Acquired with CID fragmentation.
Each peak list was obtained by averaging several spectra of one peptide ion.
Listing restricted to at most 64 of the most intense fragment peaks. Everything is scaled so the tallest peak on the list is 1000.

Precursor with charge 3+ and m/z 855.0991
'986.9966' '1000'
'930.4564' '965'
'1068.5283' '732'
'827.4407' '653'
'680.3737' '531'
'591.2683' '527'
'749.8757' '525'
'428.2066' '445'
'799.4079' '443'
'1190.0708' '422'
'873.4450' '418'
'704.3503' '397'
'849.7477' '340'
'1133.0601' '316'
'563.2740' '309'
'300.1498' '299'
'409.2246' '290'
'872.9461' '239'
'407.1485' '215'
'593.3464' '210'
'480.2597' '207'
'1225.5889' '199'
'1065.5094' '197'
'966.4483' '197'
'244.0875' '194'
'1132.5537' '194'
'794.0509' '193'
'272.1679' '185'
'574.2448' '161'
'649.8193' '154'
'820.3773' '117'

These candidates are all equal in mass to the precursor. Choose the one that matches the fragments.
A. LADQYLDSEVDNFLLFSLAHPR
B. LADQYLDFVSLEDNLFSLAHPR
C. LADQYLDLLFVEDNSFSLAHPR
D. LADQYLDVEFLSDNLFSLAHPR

B

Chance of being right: 99%
Identified fragments: int DQ = 244.09 | y2 = 272.17 | b3 = 300.15 | int DQY = 407.15 | y3 = 409.22 | b4 = 428.21 | y4 = 480.26 | a5 = 563.27 | b5-NH3 = 574.24 | b5 = 591.27 | y5 = 593.35 | y11++ = 649.82 | y6 = 680.37 | b6 = 704.35 | y13++ = 749.88 | y14++ = 799.41 | y7 = 827.44 | y15++ = 872.95 | y15++ isotope = 873.45 | y16++ = 930.46 | b8 = 966.45 | y17++ = 987.00 | b9 = 1065.51 | y18++ = 1068.53 | y19++ = 1132.55 | y19++ isotope = 1133.06 | y20++ = 1190.07 | y21++ = 1225.59